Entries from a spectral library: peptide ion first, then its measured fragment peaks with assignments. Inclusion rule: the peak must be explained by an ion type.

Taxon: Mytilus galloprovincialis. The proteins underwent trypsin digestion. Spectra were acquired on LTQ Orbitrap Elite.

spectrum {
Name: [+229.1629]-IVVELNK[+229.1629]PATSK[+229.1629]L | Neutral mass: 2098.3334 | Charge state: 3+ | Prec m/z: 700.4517
| mass/charge | height | label |
| --- | --- | --- |
| 230.170 | 100.00 | tag ion |
| 315.259 | 20.89 | a1 |
| 343.254 | 23.43 | b1 |
| 414.327 | 3.93 | a2 |
| 442.322 | 22.25 | b2 |
| 489.356 | 3.37 | y2 |
| 541.391 | 11.07 | b3 |
| 576.390 | 6.90 | y3 |
| 601.896 | 2.20 | y7++ |
| 642.434 | 3.30 | a4 |
| 670.433 | 18.02 | b4 |
| 677.443 | 5.90 | y4 |
| 748.470 | 2.20 | y5 |
| 783.517 | 8.73 | b5 |
| 827.511 | 2.21 | y6-H2O |
| 845.527 | 37.16 | y6 |
| 869.561 | 1.76 | a6 |
| 897.559 | 8.42 | b6 |
| 1558.955 | 4.03 | y10 |
}
Estimated confidence: secure, 99%

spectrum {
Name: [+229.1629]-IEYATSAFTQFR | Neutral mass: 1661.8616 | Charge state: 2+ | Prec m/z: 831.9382
| mass/charge | height | label |
| --- | --- | --- |
| 101.071 | 3.45 | immonium Q |
| 120.081 | 35.55 | immonium F |
| 136.076 | 7.82 | immonium Y |
| 158.092 | 10.70 | y1-NH3 |
| 175.119 | 26.83 | y1 |
| 230.170 | 100.00 | tag ion |
| 242.114 | 4.97 | internal ATS-H2O |
| 260.123 | 2.20 | internal ATS |
| 305.161 | 7.56 | y2-NH3 |
| 315.259 | 20.31 | a1 |
| 318.145 | 3.43 | internal YAT-H2O |
| 322.187 | 3.53 | y2 |
| 336.155 | 2.24 | internal YAT |
| 343.254 | 20.25 | b1 |
| 444.301 | 4.78 | a2 |
| 450.244 | 5.22 | y3 |
| 472.297 | 31.15 | b2 |
| 534.266 | 2.03 | y4-NH3 |
| 551.292 | 5.31 | y4 |
| 607.364 | 5.99 | a3 |
| 635.359 | 16.52 | b3 |
| 678.399 | 2.35 | a4 |
| 706.396 | 15.33 | b4 |
| 769.393 | 2.17 | y6 |
| 779.448 | 5.00 | a5 |
| 807.444 | 12.78 | b5 |
| 856.425 | 6.21 | y7 |
| 866.475 | 2.70 | a6 |
| 876.467 | 8.63 | b6-H2O |
| 894.475 | 19.29 | b6 |
| 947.497 | 5.09 | b7-H2O |
| 957.474 | 3.35 | y8 |
| 965.515 | 8.84 | b7 |
| 1028.509 | 7.55 | y9 |
| 1112.582 | 2.87 | b8 |
| 1191.564 | 11.79 | y10 |
| 1320.609 | 11.98 | y11 |
| 1662.864 | 8.32 | prec |
}
Estimated confidence: secure, 99%

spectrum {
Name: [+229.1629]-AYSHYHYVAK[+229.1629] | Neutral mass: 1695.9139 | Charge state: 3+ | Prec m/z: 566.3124
| mass/charge | height | label |
| --- | --- | --- |
| 110.071 | 100.00 | immonium H |
| 136.076 | 23.02 | immonium Y |
| 230.170 | 32.81 | tag ion |
| 235.144 | 3.49 | internal YV-CO |
| 263.140 | 1.91 | internal YV |
| 273.135 | 24.88 | internal HY-CO |
| 273.212 | 4.58 | a1 |
| 301.130 | 17.30 | internal HY |
| 301.207 | 12.66 | b1 |
| 344.684 | 2.61 | b4++ |
| 376.276 | 18.42 | y1 |
| 400.198 | 2.54 | internal HYV |
| 423.754 | 1.63 | y5++ |
| 436.275 | 3.21 | a2 |
| 447.313 | 29.44 | y2 |
| 464.271 | 17.13 | b2 |
| 523.307 | 10.63 | a3 |
| 533.293 | 8.22 | b3-H2O |
| 546.382 | 37.04 | y3 |
| 551.303 | 53.32 | b3 |
| 660.367 | 28.42 | a4 |
| 670.352 | 4.04 | b4-H2O |
| 688.362 | 42.24 | b4 |
| 709.444 | 37.45 | y4 |
| 823.431 | 9.65 | a5 |
| 846.501 | 5.65 | y5 |
| 851.428 | 19.31 | b5 |
}
Estimated confidence: probable, 90%

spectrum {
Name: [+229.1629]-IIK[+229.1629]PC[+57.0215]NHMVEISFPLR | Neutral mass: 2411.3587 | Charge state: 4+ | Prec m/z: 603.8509
| mass/charge | height | label |
| --- | --- | --- |
| 104.053 | 7.46 | immonium M |
| 110.072 | 99.90 | immonium H |
| 120.081 | 18.16 | immonium F |
| 158.094 | 2.76 | y1-NH3 |
| 175.120 | 13.77 | y1 |
| 183.150 | 8.72 | internal PL-CO |
| 201.125 | 3.61 | internal IS |
| 211.145 | 6.33 | internal PL |
| 229.120 | 8.21 | internal VE |
| 230.171 | 67.87 | tag ion |
| 269.109 | 2.47 | internal HM |
| 271.179 | 8.79 | y2-NH3 |
| 312.158 | 2.62 | internal EIS-H2O |
| 315.261 | 6.16 | a1 |
| 330.169 | 3.04 | internal EIS |
| 343.256 | 14.32 | b1 |
| 368.231 | 33.98 | y3-NH3 |
| 372.137 | 3.94 | internal PC[+57.0215]N |
| 385.258 | 16.83 | y3 |
| 456.342 | 7.17 | b2 |
| 471.352 | 2.69 | internal IK[+229.1629] |
| 515.301 | 3.17 | y4-NH3 |
| 532.327 | 7.46 | y4 |
| 535.846 | 16.31 | b5++ |
| 619.360 | 30.22 | y5 |
| 652.887 | 4.80 | b7-NH3++ |
| 726.918 | 4.16 | b8++ |
| 732.445 | 22.22 | y6 |
| 813.601 | 50.20 | b3 |
| 861.488 | 32.01 | y7 |
| 960.556 | 33.01 | y8 |
| 1091.602 | 7.84 | y9 |
| 1156.734 | 49.80 | a6 |
| 1184.730 | 100.00 | b6 |
| 1293.793 | 34.40 | a7 |
| 1321.788 | 26.37 | b7 |
}
Estimated confidence: secure, 99%

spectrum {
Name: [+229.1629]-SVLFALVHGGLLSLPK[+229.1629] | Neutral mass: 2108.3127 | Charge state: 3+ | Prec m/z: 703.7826
| mass/charge | height | label |
| --- | --- | --- |
| 110.072 | 64.36 | immonium H |
| 120.082 | 10.55 | immonium F |
| 195.089 | 8.76 | internal HG |
| 219.116 | 4.24 | internal FA |
| 230.172 | 39.94 | tag ion |
| 252.111 | 17.02 | internal HGG |
| 317.205 | 9.54 | b1 |
| 365.197 | 7.61 | internal HGGL |
| 376.280 | 12.81 | y1 |
| 416.272 | 17.63 | b2 |
| 473.332 | 95.17 | y2 |
| 529.357 | 38.70 | b3 |
| 648.432 | 11.90 | a4 |
| 673.451 | 16.48 | y4 |
| 676.428 | 66.41 | b4 |
| 747.465 | 100.00 | b5 |
| 786.534 | 10.06 | y5 |
| 832.556 | 5.78 | a6 |
| 860.551 | 76.81 | b6 |
| 959.616 | 16.39 | b7 |
| 1013.657 | 8.50 | y8 |
}
Estimated confidence: secure, 99%